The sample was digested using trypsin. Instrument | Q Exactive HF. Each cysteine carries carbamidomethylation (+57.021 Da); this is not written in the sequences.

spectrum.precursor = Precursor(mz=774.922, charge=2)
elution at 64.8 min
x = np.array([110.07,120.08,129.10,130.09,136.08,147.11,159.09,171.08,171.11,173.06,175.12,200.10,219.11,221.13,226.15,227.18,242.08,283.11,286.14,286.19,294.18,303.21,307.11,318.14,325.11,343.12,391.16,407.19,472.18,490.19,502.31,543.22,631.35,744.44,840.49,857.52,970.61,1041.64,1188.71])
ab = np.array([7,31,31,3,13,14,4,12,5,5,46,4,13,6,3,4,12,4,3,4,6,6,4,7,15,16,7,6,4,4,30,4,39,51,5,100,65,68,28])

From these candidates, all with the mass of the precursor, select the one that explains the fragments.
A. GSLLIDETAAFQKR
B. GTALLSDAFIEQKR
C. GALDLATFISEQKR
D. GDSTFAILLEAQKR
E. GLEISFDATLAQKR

Which one? D, GDSTFAILLEAQKR. b and y ion matches: 2 for A, 2 for B, 2 for C, 10 for D and 4 for E.

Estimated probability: 99%
Marked peaks: immonium F at 120.08, b2 at 173.06, y1 at 175.12, int(AQ) at 200.10, int(FA) at 219.11, int(IL) at 227.18, b3-H2O at 242.08, y2-NH3 at 286.19, y2 at 303.21, b4-H2O at 343.12, int(STFA) at 407.19, b5-H2O at 490.19, y4 at 502.31, y5 at 631.35, y6 at 744.44, y7-NH3 at 840.49, y7 at 857.52, y8 at 970.61, y9 at 1041.64, y10 at 1188.71